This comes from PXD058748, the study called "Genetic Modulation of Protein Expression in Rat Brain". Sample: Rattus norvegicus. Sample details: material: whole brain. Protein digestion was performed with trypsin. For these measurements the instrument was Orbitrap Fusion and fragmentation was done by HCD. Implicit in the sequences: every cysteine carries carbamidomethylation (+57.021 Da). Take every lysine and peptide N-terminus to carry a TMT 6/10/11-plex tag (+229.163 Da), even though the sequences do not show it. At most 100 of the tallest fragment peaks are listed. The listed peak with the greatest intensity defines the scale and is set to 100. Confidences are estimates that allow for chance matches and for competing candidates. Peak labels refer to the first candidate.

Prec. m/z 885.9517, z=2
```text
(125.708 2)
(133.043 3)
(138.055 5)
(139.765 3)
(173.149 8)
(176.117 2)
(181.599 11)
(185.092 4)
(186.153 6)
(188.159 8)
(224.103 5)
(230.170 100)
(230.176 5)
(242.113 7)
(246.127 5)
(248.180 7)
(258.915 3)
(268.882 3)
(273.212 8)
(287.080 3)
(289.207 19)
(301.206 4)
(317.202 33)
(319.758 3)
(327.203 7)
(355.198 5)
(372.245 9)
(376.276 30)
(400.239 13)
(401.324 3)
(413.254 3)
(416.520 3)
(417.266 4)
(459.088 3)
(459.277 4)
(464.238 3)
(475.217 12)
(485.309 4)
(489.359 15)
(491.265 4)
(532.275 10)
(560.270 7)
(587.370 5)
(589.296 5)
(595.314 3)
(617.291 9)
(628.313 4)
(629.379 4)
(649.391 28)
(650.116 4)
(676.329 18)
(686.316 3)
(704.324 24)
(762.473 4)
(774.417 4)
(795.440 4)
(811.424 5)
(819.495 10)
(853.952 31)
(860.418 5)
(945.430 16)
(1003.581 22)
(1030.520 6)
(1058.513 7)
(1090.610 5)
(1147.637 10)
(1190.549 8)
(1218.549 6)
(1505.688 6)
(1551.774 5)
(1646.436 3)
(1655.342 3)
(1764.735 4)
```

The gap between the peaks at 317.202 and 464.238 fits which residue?
The gap equals 147.036 and corresponds to methionine (M) with oxidation, which has a residue mass of 147.035.

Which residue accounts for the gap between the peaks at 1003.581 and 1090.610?
The step is 87.029; serine (S) has residue mass 87.032 and matches it.

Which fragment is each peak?
133.043 (Imm-C(cam)), 224.103 (internal-GSP-H2O), 230.170 (cleaved tag), 242.113 (internal-GSP), 289.207 (a1+), 317.202 (b1+), 355.198 (internal-PSGI), 376.276 (y1+), 400.239 (b2-CH4SO+), 464.238 (b2+), 489.359 (y2+), 560.270 (b3-CH4SO+), 617.291 (b4-CH4SO+), 628.313 (internal-PSGICL), 649.391 (y3+), 704.324 (b5-CH4SO+), 762.473 (y4+), 819.495 (y5+), 853.952 (prec-CH4SO++), 945.430 (b8-CH4SO+), 1003.581 (y7+), 1058.513 (b9-CH4SO+), 1090.610 (y8+), 1147.637 (y9+), 1218.549 (b10-CH4SO+)

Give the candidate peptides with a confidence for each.
1) SM(ox)CGSPSGICLK - 0.99

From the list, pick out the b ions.
b1 and b2.

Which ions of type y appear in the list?
y1, y2, y3, y4, y5, y7, y8 and y9.

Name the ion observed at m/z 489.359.
The peak at m/z 489.359 comes from y2+, that is, the last 2 residues (LK), charge 1+.